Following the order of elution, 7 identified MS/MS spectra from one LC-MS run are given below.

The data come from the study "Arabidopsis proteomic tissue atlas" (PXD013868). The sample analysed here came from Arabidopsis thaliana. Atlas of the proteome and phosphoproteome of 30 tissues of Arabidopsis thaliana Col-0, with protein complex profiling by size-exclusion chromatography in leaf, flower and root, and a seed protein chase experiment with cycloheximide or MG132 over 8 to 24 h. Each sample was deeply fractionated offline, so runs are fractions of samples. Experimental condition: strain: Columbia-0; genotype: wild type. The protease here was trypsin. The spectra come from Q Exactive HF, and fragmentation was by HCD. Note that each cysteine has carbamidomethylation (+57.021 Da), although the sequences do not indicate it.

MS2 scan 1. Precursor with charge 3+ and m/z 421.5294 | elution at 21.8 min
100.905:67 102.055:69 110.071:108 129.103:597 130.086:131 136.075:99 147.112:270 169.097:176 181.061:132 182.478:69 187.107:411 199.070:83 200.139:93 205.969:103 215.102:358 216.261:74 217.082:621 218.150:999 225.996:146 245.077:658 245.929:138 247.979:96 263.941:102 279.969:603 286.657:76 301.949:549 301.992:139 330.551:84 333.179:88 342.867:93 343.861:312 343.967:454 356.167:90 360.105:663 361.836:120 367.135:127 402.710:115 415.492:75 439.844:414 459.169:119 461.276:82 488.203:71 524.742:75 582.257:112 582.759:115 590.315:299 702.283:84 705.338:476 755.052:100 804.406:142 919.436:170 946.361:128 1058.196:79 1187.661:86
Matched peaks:
| m/z | ion |
|---|---|
| 147.112 | y1 +K |
| 218.150 | y2 +A |
| 333.179 | y3 +D |
| 461.276 | y4 +K |
| 590.315 | y5 +E |
| 705.338 | y6 +D |
| 804.406 | y7 +V |
| 402.710 | y7++ |
| 919.436 | y8 +D |
| 524.742 | y9++ +E |
| 582.257 | y10++ +D |
| 215.102 | b2 +VD |
| 459.169 | b4 +ED |
| 129.103 | y1-H2O |
| 130.086 | y1-NH3 |
| 200.139 | y2-H2O |
| 286.657 | y5-H2O++ |
| 187.107 | a2 |
| 360.105 | DED internal |
| 102.055 | immonium E |
| 582.759 | y10++ M+1 |
Peptide call: VDEDVDEKDAK (confident)

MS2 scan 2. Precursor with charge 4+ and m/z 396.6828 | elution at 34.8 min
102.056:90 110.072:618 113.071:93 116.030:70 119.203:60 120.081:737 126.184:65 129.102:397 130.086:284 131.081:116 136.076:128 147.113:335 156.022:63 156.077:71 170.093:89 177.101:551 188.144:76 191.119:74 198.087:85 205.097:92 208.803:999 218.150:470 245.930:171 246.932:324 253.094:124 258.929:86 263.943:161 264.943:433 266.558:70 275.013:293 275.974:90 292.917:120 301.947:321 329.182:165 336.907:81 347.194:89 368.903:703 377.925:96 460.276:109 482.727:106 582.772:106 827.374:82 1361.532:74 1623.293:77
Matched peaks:
| m/z | ion |
|---|---|
| 147.113 | y1 +K |
| 218.150 | y2 +A |
| 347.194 | y3 +E |
| 460.276 | y4 +L |
| 482.727 | y8++ |
| 582.772 | y10++ +AE |
| 129.102 | y1-H2O |
| 130.086 | y1-NH3 |
| 329.182 | y3-H2O |
| 198.087 | b3-H2O |
| 102.056 | immonium E |
| 110.072 | immonium H |
| 120.081 | immonium F |
Peptide call: GGTGFAEHDDHLEAK (confident)

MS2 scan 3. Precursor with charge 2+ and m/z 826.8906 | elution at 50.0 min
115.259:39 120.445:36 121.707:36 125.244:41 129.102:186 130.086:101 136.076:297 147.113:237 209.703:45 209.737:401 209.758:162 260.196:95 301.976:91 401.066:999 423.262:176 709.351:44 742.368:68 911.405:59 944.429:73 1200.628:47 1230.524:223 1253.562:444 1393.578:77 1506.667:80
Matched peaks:
| m/z | ion |
|---|---|
| 147.113 | y1 +K |
| 260.196 | y2 +L |
| 423.262 | y3 +Y |
| 709.351 | y6 +NGD |
| 911.405 | y8 +SD |
| 742.368 | b6 |
| 944.429 | b8 +SD |
| 1230.524 | b11 +NGD |
| 1393.578 | b12 +Y |
| 1506.667 | b13 +L |
| 129.102 | y1-H2O |
| 130.086 | y1-NH3 |
| 136.076 | immonium Y |
Peptide call: LRVEEDSDNGDYLK (fairly confident)

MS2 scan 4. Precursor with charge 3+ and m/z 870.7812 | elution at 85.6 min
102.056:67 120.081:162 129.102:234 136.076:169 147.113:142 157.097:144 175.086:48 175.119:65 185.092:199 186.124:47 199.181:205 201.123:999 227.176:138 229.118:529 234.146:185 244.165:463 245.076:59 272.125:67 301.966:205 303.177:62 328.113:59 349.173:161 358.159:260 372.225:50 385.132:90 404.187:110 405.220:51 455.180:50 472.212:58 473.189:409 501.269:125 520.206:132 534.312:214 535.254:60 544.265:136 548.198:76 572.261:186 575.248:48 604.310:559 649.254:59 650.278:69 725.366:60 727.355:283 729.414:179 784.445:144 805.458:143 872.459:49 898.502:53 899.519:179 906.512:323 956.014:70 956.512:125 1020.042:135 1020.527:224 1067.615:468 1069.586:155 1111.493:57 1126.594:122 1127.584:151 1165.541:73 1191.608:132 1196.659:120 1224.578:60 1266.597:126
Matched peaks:
| m/z | ion |
|---|---|
| 147.113 | y1 +K |
| 244.165 | y2 +P |
| 729.414 | y7 |
| 899.519 | y9 +GI |
| 1067.615 | y11 +PA |
| 534.312 | y11++ |
| 1196.659 | y12 +E |
| 784.445 | y16++ |
| 898.502 | y18++ +EV |
| 956.014 | y19++ +D |
| 1020.042 | y20++ +Q |
| 1069.586 | y21++ +V |
| 1191.608 | y23++ +ED |
| 229.118 | b2 +DL |
| 358.159 | b3 +E |
| 473.189 | b4 +D |
| 572.261 | b5 +V |
| 129.102 | y1-H2O |
| 455.180 | b4-H2O |
| 201.123 | a2 |
| 544.265 | a5 |
| 186.124 | GK internal |
| 245.076 | ED internal |
| 272.125 | AEA internal |
| 372.225 | VSGK internal |
| 102.056 | immonium E |
| 956.512 | y19++ M+1 |
Peptide call: DLEDVQDEVSGKVEPAGITAEALPK (confident)

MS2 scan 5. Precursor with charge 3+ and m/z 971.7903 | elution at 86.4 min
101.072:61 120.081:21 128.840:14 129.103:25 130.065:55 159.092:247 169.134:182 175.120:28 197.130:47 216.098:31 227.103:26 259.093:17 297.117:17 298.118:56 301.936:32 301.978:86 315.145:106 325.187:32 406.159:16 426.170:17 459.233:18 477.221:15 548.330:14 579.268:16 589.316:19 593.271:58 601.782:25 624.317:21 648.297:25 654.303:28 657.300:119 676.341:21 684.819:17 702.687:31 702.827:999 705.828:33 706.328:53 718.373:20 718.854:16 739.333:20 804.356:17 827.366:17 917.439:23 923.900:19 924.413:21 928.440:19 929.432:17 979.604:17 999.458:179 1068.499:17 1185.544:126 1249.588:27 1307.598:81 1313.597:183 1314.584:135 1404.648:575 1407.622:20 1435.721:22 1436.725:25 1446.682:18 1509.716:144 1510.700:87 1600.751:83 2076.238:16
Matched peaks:
| m/z | ion |
|---|---|
| 175.120 | y1 +R |
| 589.316 | y5 |
| 676.341 | y6 +S |
| 1307.598 | y11 |
| 654.303 | y11++ |
| 1404.648 | y12 +P |
| 702.827 | y12++ |
| 1600.751 | y14 +PV |
| 216.098 | b2 +TN |
| 827.366 | b7 |
| 999.458 | b9 +TA |
| 1185.544 | b10 +W |
| 593.271 | b10++ |
| 1313.597 | b11 +Q |
| 657.300 | b11++ |
| 705.828 | b12++ +P |
| 1509.716 | b13 +V |
| 648.297 | b11-H2O++ |
| 169.134 | PV-CO internal |
| 197.130 | PV internal |
| 227.103 | PE internal |
| 259.093 | EE internal |
| 315.145 | WQ internal |
| 325.187 | QPV internal |
| 406.159 | EEF internal |
| 101.072 | immonium Q |
| 120.081 | immonium F |
| 159.092 | immonium W |
| 706.328 | b12++ M+1 |
Peptide call: TNM(+15.99)LVHDTAWQPVPPEEFESSPVMR (fairly confident)

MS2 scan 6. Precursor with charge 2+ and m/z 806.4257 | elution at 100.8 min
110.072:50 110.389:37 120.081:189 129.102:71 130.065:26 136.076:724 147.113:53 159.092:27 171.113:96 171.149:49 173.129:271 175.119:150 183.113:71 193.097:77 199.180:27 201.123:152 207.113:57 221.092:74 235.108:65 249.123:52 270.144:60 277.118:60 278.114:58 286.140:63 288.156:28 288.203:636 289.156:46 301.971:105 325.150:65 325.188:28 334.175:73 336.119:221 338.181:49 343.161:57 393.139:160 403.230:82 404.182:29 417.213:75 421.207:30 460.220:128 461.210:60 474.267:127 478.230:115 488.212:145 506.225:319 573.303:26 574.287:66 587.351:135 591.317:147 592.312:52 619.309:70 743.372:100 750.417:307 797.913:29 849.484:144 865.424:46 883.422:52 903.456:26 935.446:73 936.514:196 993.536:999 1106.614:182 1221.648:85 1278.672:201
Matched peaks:
| m/z | ion |
|---|---|
| 175.119 | y1 +R |
| 288.203 | y2 +L |
| 403.230 | y3 +D |
| 474.267 | y4 +A |
| 587.351 | y5 +L |
| 750.417 | y6 +Y |
| 849.484 | y7 +V |
| 936.514 | y8 +S |
| 993.536 | y9 +G |
| 1106.614 | y10 +I |
| 1221.648 | y11 +D |
| 1278.672 | y12 +G |
| 171.113 | b2 +LG |
| 334.175 | b3 +Y |
| 506.225 | b5 +GD |
| 619.309 | b6 +I |
| 488.212 | b5-H2O |
| 478.230 | a5 |
| 591.317 | a6 |
| 797.913 | parent-NH3++ |
| 193.097 | GY-CO internal |
| 221.092 | GY internal |
| 278.114 | GYG internal |
| 286.140 | GDI internal |
| 336.119 | YGD internal |
| 343.161 | GDIG internal |
| 393.139 | GYGD internal |
| 136.076 | immonium Y |
Peptide call: LGYGDIGSVYLADLR (confident)

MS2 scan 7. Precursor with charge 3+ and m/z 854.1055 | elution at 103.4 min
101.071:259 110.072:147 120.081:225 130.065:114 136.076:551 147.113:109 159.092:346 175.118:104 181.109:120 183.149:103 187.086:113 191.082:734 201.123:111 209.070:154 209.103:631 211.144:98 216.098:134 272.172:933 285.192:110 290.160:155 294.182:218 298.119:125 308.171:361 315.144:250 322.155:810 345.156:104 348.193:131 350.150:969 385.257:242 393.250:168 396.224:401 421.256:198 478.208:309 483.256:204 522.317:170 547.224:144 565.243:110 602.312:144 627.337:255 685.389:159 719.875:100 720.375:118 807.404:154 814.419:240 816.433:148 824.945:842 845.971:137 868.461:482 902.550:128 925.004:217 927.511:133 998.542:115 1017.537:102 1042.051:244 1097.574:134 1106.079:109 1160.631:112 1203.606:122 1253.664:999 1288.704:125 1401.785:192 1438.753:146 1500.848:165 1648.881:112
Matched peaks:
| m/z | ion |
|---|---|
| 175.118 | y1 +R |
| 272.172 | y2 +P |
| 385.257 | y3 +I |
| 522.317 | y4 +H |
| 814.419 | y6 +EY |
| 927.511 | y7 +I |
| 1253.664 | y10 +PTQ |
| 627.337 | y10++ |
| 1438.753 | y12 +GQ |
| 719.875 | y12++ |
| 1648.881 | y14 +PL |
| 824.945 | y14++ |
| 868.461 | y15++ +S |
| 925.004 | y16++ +L |
| 998.542 | y17++ +F |
| 1042.051 | y18++ +S |
| 1106.079 | y19++ +Q |
| 350.150 | b2 +YW |
| 478.208 | b3 +Q |
| 565.243 | b4 +S |
| 816.433 | y14-NH3++ |
| 1097.574 | y19-NH3++ |
| 547.224 | b4-H2O |
| 322.155 | a2 |
| 183.149 | PL-CO internal |
| 201.123 | LS internal |
| 211.144 | PL internal |
| 216.098 | QS internal |
| 315.144 | WQ internal |
| 348.193 | SFL internal |
| 396.224 | PLGQ internal |
| 101.071 | immonium Q |
| 110.072 | immonium H |
| 120.081 | immonium F |
| 136.076 | immonium Y |
| 159.092 | immonium W |
| 720.375 | y12++ M+1 |
Peptide call: YWQSFLSPLGQPTQIEYHIPR (confident)
Another precursor seems to contribute: HAVIQEEPLWIVFK, charge 2, m/z 854.98; its peaks: y1 147.113, b2 209.103, y2 294.182, b3 308.171, y3 393.250, b4 421.256, b7 807.404, y7 902.550, b9 1017.537, y9 1160.631, y11 1401.785, y12 1500.848